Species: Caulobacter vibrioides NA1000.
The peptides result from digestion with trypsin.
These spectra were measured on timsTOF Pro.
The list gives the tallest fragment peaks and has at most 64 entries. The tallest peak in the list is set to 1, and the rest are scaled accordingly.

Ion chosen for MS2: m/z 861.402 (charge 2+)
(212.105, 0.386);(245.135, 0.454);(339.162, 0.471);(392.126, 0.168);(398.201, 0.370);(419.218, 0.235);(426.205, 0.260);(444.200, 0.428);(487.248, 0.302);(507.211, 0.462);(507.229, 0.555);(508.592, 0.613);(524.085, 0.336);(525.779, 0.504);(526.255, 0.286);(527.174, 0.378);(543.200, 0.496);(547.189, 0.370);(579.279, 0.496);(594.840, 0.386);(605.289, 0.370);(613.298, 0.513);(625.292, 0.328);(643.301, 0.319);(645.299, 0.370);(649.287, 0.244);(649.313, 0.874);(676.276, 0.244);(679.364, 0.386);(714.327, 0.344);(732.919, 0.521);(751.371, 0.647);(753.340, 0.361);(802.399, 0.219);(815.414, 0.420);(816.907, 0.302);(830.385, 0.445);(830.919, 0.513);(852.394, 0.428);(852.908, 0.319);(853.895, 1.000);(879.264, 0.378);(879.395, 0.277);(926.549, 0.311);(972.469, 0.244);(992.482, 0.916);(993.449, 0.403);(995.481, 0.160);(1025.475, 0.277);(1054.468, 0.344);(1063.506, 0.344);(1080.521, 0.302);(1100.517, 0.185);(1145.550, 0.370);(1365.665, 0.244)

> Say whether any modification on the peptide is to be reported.
Yes, as follows: oxidation on M16.

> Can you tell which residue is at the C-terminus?
Arginine (R).

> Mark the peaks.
{"b(4)-H2O": 339.162, "b(5)-H2O": 426.205, "b(5)": 444.200, "y(4)": 507.229, "b(7)-H2O": 625.292, "b(7)": 643.301, "y(6)": 649.313, "prec-H2O++": 852.394, "prec-NH3++": 852.908, "y(8)": 879.395, "b(10)": 972.469, "y(9)": 992.482, "y(13)": 1365.665}

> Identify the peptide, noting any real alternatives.
EAGVSAQSLETAANAM[Oxidation]R
Probability correct: 0.90

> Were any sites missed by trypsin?
Zero missed sites.